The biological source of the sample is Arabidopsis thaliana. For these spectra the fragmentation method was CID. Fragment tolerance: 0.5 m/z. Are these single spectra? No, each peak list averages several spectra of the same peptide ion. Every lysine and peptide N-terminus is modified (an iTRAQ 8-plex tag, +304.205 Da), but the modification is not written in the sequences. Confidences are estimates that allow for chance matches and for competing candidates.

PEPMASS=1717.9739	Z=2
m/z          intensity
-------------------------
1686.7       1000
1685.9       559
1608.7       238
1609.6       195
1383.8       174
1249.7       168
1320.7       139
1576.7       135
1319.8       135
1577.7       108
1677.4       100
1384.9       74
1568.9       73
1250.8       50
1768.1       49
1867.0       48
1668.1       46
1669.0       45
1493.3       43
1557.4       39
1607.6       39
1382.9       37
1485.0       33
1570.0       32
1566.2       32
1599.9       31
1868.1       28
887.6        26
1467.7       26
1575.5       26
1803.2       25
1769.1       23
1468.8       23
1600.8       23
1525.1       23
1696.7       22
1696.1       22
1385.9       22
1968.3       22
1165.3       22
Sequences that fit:
1. VETGM[+15.9949]IKPGMVVTFAPTGLTTEVK - 0.85
PTMs: oxidation on M5 | Theoretical neutral mass: 3433.9333 Da | Intensity explained: 25% | Backbone bonds with an ion: 6 of 23 | Residues whose order the peaks leave open: V1-K7, P8-V11, P16-K24
Fragment matches: 1249.7 y9 | 1320.7 y10 | 1467.7 y11 | 1568.9 y12 | 1668.1 y13 | 1383.8 b7 | 1768.1 b11 | 1867.0 b12 | 1968.3 b13 | 1250.8 y9 M+1 | 1384.9 b7 M+1 | 1468.8 y11 M+1 | 1570.0 y12 M+1 | 1769.1 b11 M+1 | 1868.1 b12 M+1